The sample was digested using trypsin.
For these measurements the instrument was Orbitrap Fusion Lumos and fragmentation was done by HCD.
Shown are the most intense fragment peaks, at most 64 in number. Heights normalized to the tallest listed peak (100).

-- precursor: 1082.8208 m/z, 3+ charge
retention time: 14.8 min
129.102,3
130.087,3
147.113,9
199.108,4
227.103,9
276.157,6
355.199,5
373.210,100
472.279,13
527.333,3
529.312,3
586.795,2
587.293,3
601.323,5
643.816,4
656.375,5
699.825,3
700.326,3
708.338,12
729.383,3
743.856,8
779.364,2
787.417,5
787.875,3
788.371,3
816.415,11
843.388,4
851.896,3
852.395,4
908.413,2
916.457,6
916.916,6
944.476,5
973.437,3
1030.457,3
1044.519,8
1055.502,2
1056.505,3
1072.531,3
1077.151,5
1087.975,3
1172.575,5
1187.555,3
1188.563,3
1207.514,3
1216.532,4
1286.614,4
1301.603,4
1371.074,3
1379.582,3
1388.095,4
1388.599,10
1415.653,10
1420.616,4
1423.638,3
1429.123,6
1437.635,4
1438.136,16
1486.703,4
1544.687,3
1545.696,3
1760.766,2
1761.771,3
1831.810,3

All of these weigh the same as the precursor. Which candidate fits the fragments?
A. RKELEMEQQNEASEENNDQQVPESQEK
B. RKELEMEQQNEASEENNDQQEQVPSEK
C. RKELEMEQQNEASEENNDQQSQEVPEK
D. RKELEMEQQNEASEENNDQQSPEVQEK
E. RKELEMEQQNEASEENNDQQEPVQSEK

C, that is, RKELEMEQQNEASEENNDQQSQEVPEK.

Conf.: very high
Peak annotations:
y1 147.113
y2 276.157
y3 373.210
y4 472.279
y5 601.323
y6 729.383
y7 816.415
y8 944.476
y9 1072.531
y10 1187.555
y11 1301.603
y13 1544.687
y15 1760.766
y26(2+) 1545.696
b4 527.333
b5 656.375
b6 787.417
b7 916.457
b8 1044.519
b9 1172.575
b9(2+) 586.795
b10 1286.614
b10(2+) 643.816
b11 1415.653
b11(2+) 708.338
b12 1486.703
b12(2+) 743.856
b14(2+) 851.896
b15 1831.810
b16(2+) 973.437
b17(2+) 1030.457
b18(2+) 1087.975
b23(2+) 1388.095
b24(2+) 1437.635
y1-H2O 129.102
y1-NH3 130.087
y3-H2O 355.199
y9-NH3 1055.502
b11-NH3(2+) 699.825
b14-NH3(2+) 843.388
b20-NH3(2+) 1207.514
b23-NH3(2+) 1379.582
b24-NH3(2+) 1429.123
p-NH3(3+) 1077.151
int(PE-CO) 199.108
int(PE) 227.103
b9(2+) isotope 587.293
b11-NH3(2+) isotope 700.326
b14(2+) isotope 852.395
y9-NH3 isotope 1056.505
y10 isotope 1188.563
b23(2+) isotope 1388.599
y15 isotope 1761.771